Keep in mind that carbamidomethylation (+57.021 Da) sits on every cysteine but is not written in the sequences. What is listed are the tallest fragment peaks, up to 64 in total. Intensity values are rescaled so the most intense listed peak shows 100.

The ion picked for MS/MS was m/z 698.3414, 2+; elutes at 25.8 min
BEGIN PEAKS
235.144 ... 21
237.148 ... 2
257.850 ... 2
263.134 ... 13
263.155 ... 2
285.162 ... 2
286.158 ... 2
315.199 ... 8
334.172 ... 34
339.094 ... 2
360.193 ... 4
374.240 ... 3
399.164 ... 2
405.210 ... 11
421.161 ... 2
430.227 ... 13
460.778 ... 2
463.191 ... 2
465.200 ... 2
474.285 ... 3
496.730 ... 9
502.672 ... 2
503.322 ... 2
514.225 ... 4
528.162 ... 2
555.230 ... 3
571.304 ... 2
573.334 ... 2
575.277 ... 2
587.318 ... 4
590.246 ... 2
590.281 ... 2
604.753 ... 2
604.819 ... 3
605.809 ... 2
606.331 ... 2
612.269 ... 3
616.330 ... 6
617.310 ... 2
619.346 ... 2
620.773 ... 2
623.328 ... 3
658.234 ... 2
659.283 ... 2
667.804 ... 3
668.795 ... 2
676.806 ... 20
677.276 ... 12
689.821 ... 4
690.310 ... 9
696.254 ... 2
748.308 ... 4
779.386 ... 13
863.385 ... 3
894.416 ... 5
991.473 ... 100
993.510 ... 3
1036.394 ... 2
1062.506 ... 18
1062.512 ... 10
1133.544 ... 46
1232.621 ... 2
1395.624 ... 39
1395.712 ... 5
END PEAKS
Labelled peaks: 991.473 is y9+, 1133.544 is y11+, 334.172 is b3+, 235.144 is a2+, 263.134 is b2+, 779.386 is y7+, 430.227 is y4+, 677.276 is internal-PDYSVD, 405.210 is b4+, 1062.512 is y10+, 315.199 is y3+, 616.330 is y6+, 894.416 is y8+, 689.821 is parent-NH3++, 1232.621 is y12+
Shortlist:
* YVAAPDYSVDPAK, 99%
PTMs: none | Theoretical neutral mass: 1394.6718 Da | Cleavages seen: 9 of 12 | From protein: Aminobutyraldehyde dehydrogenase (CCNA_03278, A0A0H3CB81) | Location: 277-289 | Taxon: Caulobacter vibrioides | Neutral mass: 1394.668 Da | Specificity: one end was not made by the enzyme | Residues whose order the peaks leave open: S8-V9, P11-K13

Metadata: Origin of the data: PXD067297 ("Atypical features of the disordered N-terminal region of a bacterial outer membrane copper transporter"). This one is from Caulobacter vibrioides NA1000. Experimental condition: strain: NA1000; medium: PYE. Enzyme used for proteolysis: trypsin. The mass spectrometer was timsTOF Pro.